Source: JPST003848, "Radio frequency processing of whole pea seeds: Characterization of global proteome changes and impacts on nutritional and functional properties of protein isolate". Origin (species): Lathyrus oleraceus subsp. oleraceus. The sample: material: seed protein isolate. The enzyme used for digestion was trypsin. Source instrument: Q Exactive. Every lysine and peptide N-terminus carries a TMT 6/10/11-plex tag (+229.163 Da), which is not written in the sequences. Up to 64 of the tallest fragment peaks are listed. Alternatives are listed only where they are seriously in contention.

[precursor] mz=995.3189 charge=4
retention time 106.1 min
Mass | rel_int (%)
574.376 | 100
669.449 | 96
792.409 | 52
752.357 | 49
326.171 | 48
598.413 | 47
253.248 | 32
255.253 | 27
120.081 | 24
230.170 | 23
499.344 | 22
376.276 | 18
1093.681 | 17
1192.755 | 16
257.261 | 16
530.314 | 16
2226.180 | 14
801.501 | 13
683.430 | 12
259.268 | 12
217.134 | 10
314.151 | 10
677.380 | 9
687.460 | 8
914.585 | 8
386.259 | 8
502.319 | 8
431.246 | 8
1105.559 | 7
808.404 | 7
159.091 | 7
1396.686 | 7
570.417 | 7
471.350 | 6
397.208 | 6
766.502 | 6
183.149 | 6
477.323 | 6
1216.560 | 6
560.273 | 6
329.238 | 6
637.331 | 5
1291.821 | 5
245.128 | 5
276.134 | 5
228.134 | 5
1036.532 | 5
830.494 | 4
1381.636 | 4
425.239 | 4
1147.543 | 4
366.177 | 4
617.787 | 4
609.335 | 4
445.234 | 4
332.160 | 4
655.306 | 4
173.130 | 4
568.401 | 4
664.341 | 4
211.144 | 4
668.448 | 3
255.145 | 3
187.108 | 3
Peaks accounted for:
376.276 y(1)
477.323 y(2)
574.376 y(3)
687.460 y(4)
801.501 y(5)
914.585 y(6)
329.238 b(1)
386.259 b(2)
499.344 b(3)
598.413 b(4)
669.449 b(5)
766.502 b(6)
1093.681 b(9)
1192.755 b(10)
1291.821 b(11)
471.350 a(3)
570.417 a(4)
183.149 internal PI-CO
211.144 internal PI
228.134 internal QV
276.134 internal FQ
326.171 internal PID
366.177 internal PPGN
397.208 internal APID
425.239 internal PIDV
120.081 immonium F
230.170 tag ion
Candidates, best first: {"VGLVAPIDVVVPPGNTGLDPSQTSFFQVLNIPTK": "90%"}
PTMs: only the fixed ones
Chemical formula: C178[13C]8H299N41[15N]2O52
Monoisotopic mass: 3977.2283 Da
Bonds covered: 15 of 33
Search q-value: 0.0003
Neutral mass: 3977.246 Da
Residues whose order the peaks leave open: I7-V9, P12-V28
Likely co-fragmented peptide: SNVFDPFSLDVWDPLKDFPFSNSSLSASFPR [z=4] - b(2) 431.246, b(3) 530.314, y(6) 664.341, b(4) 677.380, b(5) 792.409, b(7) 1036.532, y(13) 1396.686, y(18) 2226.180